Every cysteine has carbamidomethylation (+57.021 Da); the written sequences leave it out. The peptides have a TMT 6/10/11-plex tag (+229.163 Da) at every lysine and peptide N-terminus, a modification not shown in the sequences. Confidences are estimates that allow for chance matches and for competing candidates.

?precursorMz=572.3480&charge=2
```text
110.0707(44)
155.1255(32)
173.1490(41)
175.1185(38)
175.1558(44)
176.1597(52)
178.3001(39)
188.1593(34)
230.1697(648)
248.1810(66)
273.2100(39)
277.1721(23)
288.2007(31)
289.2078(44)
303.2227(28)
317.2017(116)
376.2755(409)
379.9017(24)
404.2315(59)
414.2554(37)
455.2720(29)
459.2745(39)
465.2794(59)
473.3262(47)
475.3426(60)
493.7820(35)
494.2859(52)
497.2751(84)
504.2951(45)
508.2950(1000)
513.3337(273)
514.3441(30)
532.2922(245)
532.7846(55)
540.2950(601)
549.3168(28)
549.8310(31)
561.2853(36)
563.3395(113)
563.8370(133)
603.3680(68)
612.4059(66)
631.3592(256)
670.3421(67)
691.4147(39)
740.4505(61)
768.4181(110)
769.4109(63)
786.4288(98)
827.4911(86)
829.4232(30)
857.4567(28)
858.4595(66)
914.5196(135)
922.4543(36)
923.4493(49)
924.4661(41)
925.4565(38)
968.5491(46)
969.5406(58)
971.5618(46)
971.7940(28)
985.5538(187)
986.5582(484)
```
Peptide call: SGSAVHK, 80%
Fragment matches: 110.0707: imm. H | 230.1697: tag ion | 289.2078: a1 | 317.2017: b1 | 376.2755: y1 | 504.2951: a4 | 513.3337: y2 | 532.2922: b4 | 563.3395: parent-H2O++ | 563.8370: parent-NH3++ | 603.3680: a5 | 612.4059: y3 | 631.3592: b5 | 768.4181: b6 | 827.4911: y6

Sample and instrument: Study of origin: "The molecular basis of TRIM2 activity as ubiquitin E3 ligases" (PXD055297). Species listed for the study: Homo sapiens and Mus musculus. Proteins were cut into peptides with trypsin. The experiment used HCD for fragmentation.